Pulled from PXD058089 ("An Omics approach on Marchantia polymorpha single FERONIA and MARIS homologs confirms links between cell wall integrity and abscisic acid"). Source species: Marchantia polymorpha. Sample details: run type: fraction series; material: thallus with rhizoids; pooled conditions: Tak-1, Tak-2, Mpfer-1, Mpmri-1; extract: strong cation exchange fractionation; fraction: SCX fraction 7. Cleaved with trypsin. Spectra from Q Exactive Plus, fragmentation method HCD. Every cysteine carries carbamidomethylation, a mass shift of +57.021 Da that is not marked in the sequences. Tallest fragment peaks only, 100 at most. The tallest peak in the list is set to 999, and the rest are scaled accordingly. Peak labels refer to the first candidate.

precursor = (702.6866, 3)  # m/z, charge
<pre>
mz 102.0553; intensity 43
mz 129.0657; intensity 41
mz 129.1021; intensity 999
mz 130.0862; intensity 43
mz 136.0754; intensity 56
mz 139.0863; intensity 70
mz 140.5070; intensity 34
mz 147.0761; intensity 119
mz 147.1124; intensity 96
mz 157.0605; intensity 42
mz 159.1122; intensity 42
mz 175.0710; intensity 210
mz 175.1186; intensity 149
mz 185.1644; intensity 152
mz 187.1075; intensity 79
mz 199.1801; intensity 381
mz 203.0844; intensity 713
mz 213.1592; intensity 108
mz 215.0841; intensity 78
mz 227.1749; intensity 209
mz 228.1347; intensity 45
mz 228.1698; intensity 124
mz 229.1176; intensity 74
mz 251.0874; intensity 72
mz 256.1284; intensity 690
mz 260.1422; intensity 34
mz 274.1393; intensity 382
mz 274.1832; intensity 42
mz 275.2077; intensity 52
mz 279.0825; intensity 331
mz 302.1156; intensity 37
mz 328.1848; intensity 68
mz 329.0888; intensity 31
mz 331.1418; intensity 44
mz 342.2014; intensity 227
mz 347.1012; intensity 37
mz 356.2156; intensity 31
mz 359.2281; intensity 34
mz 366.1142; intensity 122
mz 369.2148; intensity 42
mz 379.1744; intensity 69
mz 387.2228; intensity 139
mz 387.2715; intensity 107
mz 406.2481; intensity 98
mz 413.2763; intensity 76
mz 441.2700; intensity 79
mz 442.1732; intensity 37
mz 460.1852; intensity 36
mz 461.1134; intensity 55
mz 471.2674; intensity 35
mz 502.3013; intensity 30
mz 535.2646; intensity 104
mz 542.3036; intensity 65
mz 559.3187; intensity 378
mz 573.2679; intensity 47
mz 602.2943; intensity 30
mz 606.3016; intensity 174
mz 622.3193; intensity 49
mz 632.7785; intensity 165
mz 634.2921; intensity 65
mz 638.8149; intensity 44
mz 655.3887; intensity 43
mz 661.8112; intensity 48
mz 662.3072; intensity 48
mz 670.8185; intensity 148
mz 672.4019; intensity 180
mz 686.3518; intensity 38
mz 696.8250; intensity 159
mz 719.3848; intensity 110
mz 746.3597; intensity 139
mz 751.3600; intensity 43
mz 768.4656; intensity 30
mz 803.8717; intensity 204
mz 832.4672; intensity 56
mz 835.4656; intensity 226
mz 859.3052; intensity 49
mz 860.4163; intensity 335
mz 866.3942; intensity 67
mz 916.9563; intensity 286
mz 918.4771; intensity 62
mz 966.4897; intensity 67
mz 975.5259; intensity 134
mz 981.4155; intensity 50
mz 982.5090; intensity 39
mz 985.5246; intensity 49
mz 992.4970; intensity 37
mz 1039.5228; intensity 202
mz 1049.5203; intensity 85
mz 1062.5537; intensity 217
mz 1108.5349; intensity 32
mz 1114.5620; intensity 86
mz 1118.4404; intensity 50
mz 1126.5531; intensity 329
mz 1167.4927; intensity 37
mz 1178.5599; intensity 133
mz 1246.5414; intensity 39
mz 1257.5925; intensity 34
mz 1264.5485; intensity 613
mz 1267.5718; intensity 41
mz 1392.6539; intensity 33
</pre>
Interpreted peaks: 147.1124 is y1 +K | 275.2077 is y2 +K | 406.2481 is y3 +M | 622.3193 is y5 +TD | 751.3600 is y6 +E | 866.3942 is y7 +D | 981.4155 is y8 +D | 1167.4927 is y9 +W | 1264.5485 is y10 +P | 632.7785 is y10++ | 1392.6539 is y11 +K | 696.8250 is y11++ | 746.3597 is y12++ +V | 803.8717 is y13++ +D | 860.4163 is y14++ +L | 916.9563 is y15++ +L | 966.4897 is y16++ +V | 175.0710 is b2 +SS | 274.1393 is b3 +V | 387.2228 is b4 +L | 129.1021 is y1-H2O | 130.0862 is y1-NH3 | 1246.5414 is y10-H2O | 157.0605 is b2-H2O | 256.1284 is b3-H2O | 369.2148 is b4-H2O | 147.0761 is a2 | 359.2281 is a4 | 328.1848 is LDV internal | 342.2014 is LLD internal | 413.2763 is SVLL internal | 441.2700 is VLLD internal | 102.0553 is immonium E
Peptide candidates:
* SSVLLDVKPWDDETDMKK, confident
Elemental formula: C92H148N22O32S
Calculated mass: 2105.0351 Da
Cleavages seen: 15 of 17
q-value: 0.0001
Measured neutral mass: 2105.038 Da
Order not fixed by the main ion series: T14-D15